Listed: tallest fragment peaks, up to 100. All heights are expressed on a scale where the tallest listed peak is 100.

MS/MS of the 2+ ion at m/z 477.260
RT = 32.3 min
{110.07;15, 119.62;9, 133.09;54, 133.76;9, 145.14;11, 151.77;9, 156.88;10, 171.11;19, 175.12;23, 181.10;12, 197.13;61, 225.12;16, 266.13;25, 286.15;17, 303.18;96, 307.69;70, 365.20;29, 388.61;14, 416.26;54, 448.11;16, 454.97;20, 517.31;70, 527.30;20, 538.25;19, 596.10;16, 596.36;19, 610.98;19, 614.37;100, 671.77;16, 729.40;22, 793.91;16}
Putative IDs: {"(pyro)-QIDPTIQR": "99%"}
Cleavages seen: 6 of 7
Fragment annotation: 175.12 y1, 197.13 a2, 225.12 b2, 286.15 y2-NH3, 303.18 y2, 307.69 y5++, 365.20 y6++, 416.26 y3, 517.31 y4, 538.25 b5, 596.36 y5-H2O, 614.37 y5, 729.40 y6

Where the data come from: The sample was prepared from Homo sapiens. Fragmented by HCD.